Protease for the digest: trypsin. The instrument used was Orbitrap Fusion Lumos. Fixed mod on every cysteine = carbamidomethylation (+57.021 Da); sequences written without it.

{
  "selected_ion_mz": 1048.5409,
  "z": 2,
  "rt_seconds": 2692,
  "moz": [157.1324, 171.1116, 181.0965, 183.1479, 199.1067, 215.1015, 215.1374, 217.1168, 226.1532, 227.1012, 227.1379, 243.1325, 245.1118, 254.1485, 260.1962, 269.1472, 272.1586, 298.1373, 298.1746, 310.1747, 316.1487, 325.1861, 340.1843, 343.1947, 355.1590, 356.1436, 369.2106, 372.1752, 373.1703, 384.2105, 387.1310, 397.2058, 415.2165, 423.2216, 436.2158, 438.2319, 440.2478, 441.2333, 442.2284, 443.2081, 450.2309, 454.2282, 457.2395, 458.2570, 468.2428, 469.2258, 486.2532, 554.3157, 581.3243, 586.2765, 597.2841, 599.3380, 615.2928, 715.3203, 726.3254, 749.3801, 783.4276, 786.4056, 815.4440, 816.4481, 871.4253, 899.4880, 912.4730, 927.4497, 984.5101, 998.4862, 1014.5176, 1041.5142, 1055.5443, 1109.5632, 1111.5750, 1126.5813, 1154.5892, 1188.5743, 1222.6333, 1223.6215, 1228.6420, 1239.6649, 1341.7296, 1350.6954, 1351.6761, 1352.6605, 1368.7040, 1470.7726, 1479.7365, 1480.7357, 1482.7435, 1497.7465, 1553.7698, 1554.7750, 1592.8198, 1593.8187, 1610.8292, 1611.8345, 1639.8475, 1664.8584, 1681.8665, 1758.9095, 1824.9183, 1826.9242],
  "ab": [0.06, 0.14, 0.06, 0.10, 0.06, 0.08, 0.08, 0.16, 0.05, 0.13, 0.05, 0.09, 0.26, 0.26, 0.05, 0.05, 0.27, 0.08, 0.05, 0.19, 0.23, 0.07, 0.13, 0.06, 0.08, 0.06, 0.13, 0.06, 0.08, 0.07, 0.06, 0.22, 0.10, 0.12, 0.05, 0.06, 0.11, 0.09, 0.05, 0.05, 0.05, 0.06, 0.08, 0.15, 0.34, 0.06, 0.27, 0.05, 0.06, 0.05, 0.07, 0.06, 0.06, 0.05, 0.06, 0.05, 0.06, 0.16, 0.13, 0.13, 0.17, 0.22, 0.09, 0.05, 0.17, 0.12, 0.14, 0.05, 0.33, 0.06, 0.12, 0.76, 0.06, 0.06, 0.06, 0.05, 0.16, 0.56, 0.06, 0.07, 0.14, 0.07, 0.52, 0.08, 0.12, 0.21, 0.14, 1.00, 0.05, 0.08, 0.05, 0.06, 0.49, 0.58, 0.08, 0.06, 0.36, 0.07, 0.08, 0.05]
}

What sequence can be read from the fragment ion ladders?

The precursor appears at m/z 1048.5409 with charge 2+; its neutral mass is 2095.067 Da.

From a start of water plus a proton (19.018), the y ions read from the C-terminal end:
y2 310.1747: +291.1569 = a gap that may be K + Y (this step gives no order)
y3 457.2395: +147.0648 = F
y4 586.2765: +129.0370 = E
y5 715.3203: +129.0438 = E
y6 871.4253: +156.1050 = R
y7 984.5101: +113.0848 = L/I
y8 1055.5443: +71.0342 = A
y9 1126.5813: +71.0370 = A
y10 1239.6649: +113.0836 = L/I
y11 1368.7040: +129.0391 = E
y12 1497.7465: +129.0425 = E
y13 1610.8292: +113.0827 = L/I
y14 1681.8665: +71.0373 = A
y15 1824.9183: +143.0518 = E(+14.02)
Gap from the last y ion to MH+: 271.16 = an unread stretch

b series, read from the N-terminus, beginning at a proton (1.007):
b2 171.1116: +170.1043 = a gap that may be A + V, or G + L/I (this step gives no order)
b3 272.1586: +101.0470 = T
b4 415.2165: +143.0579 = E(+14.02)
b5 486.2532: +71.0367 = A
b6 599.3380: +113.0848 = L/I
b(n) 1639.8475: +1040.5095 = an unread stretch
MH+ - H2O - last b ion: 438.22 = an unread stretch

Reading, N- to C-terminus: [170.1043]TE(me)ALEELAALREEF[291.1569] (unresolved stretches are given as masses). Leu and Ile weigh the same, so both are written L.

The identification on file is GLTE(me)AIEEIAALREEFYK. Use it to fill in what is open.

GL weighs 170.106, for the gap of 170.1043.
YK weighs 291.158, for the gap of 291.1569.
The peptide's calculated mass is 2095.084 Da.

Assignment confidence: 0.90
Explained peaks: {"171.1116": "b2", "215.1015": "int(E(me)A)", "215.1374": "int(LT)", "217.1168": "int(TE(me)-CO)", "227.1012": "int(TE(me)-H2O)", "243.1325": "int(IE)", "245.1118": "int(TE(me))", "254.1485": "b3-H2O", "272.1586": "b3", "298.1373": "int(TE(me)A-H2O)", "310.1747": "y2", "316.1487": "int(TE(me)A)", "372.1752": "int(IEE)", "397.2058": "b4-H2O", "415.2165": "b4", "443.2081": "int(AIEE)", "457.2395": "y3", "458.2570": "a5", "468.2428": "b5-H2O", "486.2532": "b5", "581.3243": "b6-H2O", "586.2765": "y4", "599.3380": "b6", "715.3203": "y5", "749.3801": "y12++", "871.4253": "y6", "984.5101": "y7", "1055.5443": "y8", "1109.5632": "y9-NH3", "1126.5813": "y9", "1222.6333": "y10-NH3", "1239.6649": "y10", "1350.6954": "y11-H2O", "1351.6761": "y11-NH3", "1368.7040": "y11", "1479.7365": "y12-H2O", "1480.7357": "y12-NH3", "1497.7465": "y12", "1592.8198": "y13-H2O", "1593.8187": "y13-NH3", "1610.8292": "y13", "1611.8345": "y13 M+1", "1639.8475": "b15", "1664.8584": "y14-NH3", "1681.8665": "y14", "1824.9183": "y15"}